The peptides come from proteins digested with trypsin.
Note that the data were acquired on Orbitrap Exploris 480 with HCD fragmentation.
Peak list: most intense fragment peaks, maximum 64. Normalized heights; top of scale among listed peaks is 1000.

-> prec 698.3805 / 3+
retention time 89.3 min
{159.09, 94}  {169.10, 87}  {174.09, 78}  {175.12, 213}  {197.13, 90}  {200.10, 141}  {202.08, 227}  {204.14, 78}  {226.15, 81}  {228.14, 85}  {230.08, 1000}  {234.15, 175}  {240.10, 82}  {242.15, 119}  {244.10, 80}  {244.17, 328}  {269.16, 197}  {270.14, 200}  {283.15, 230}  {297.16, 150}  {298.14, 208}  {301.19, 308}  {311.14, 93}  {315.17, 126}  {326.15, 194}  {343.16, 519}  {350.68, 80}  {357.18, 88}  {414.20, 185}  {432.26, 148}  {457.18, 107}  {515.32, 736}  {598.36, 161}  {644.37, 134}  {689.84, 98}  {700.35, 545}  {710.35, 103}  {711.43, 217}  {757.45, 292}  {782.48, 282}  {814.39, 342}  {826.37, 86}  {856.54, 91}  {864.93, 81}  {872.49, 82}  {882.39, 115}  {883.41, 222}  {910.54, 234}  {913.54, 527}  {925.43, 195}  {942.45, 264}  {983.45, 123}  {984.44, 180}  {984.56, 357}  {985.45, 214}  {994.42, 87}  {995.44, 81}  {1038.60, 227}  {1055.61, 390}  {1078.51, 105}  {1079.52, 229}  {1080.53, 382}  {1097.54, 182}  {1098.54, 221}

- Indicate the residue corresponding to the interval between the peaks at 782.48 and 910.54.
  Taking the difference yields 128.06, in agreement with glutamine (Q), residue mass 128.06.

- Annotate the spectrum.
  244.17 -> y_2, 700.35 -> y_6, 350.68 -> y_6(2+), 814.39 -> y_7, 942.45 -> y_8, 598.36 -> b_5, 782.48 -> b_7, 910.54 -> b_8, 1038.60 -> b_9, 226.15 -> y_2-H2O, 925.43 -> y_8-NH3, 326.15 -> internal NPN, 357.18 -> internal LQD

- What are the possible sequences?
  KILQDIAQQLQNPNNMPK, probability 0.99

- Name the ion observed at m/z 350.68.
  The annotation at m/z 350.68 is y_6(2+), which stands for the last 6 residues (PNNMPK), charge 2+.